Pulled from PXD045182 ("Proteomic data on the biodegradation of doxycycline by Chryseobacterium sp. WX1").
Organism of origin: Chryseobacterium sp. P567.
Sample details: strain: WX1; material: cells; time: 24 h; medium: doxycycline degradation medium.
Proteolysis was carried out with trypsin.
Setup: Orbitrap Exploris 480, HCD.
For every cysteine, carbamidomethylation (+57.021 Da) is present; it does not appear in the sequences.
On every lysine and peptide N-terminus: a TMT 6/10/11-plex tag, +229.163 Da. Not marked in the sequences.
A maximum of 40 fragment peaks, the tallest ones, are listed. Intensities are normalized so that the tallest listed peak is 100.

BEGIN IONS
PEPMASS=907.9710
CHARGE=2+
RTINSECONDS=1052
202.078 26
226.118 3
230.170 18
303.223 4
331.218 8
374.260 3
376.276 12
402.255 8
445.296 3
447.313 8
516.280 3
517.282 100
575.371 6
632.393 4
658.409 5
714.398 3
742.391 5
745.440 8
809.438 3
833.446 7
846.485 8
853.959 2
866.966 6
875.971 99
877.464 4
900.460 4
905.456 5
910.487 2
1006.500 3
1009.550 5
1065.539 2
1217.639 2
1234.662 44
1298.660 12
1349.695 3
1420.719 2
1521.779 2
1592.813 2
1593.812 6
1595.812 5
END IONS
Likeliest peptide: TADPQYTSM[+15.9949]QAK [confident, 99%]
Modifications: oxidation on M9; Calculated mass: 1813.9286 Da; Error: -0.6 ppm; Cleavages seen: 9 of 11; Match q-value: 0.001; Measured neutral mass: 1813.927 Da; Order taken from the database: P4-Q5, S8-M9
Fragment ions: 230.170 -> tag ion; 303.223 -> a1; 331.218 -> b1; 374.260 -> a2; 376.276 -> y1; 402.255 -> b2; 447.313 -> y2; 517.282 -> b3; 575.371 -> y3; 658.409 -> y4-64; 714.398 -> a5; 742.391 -> b5; 745.440 -> y5-64; 809.438 -> y5; 846.485 -> y6-64; 875.971 -> precursor-64^2; 877.464 -> a6; 905.456 -> b6; 910.487 -> y6; 1006.500 -> b7; 1009.550 -> y7-64; 1234.662 -> y9-64; 1298.660 -> y9; 1349.695 -> y10-64; 1420.719 -> y11-64